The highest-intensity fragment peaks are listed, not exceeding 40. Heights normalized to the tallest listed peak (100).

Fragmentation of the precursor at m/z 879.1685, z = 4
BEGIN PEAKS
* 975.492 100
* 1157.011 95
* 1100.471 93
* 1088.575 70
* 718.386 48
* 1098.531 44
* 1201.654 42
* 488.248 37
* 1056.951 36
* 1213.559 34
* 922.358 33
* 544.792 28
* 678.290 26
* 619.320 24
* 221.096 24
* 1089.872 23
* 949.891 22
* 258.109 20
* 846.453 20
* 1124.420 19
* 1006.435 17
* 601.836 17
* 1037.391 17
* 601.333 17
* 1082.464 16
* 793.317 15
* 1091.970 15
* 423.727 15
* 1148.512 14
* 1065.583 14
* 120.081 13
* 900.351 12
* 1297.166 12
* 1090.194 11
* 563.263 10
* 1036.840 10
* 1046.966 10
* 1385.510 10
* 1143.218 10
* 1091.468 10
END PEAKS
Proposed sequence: DRSLFVQELLLSTLVREESSSSDEDDRGEMA [secure, 99%]
Modifications: none | Explained intensity: 90% | Cleavages seen: 19 of 30 | Observed mass: 3512.645 Da
Peak identities: {"120.081": "imm(F)", "221.096": "y(2)", "258.109": "internal QE", "423.727": "b(7)(2+)", "488.248": "b(8)(2+)", "544.792": "b(9)(2+)", "563.263": "y(5)", "601.333": "b(10)(2+)", "601.836": "b(10)(2+) M+1", "619.320": "b(5)", "678.290": "y(6)", "718.386": "b(6)", "793.317": "y(7)", "846.453": "b(7)", "900.351": "y(16)(2+)", "922.358": "y(8)", "949.891": "y(17)(2+)", "975.492": "b(8)", "1006.435": "y(18)(2+)", "1037.391": "y(9)", "1056.951": "y(19)(2+)", "1088.575": "b(9)", "1091.468": "y(20)-H2O(2+)", "1091.970": "y(20)-NH3(2+)", "1098.531": "b(29)(3+)", "1100.471": "y(20)(2+)", "1124.420": "y(10)", "1148.512": "y(21)-NH3(2+)", "1157.011": "y(21)(2+)", "1201.654": "b(10)", "1213.559": "y(22)(2+)", "1385.510": "y(13)"}

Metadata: The digestion used Asp-N. Instrument: Orbitrap Exploris 480 (fragmentation by HCD).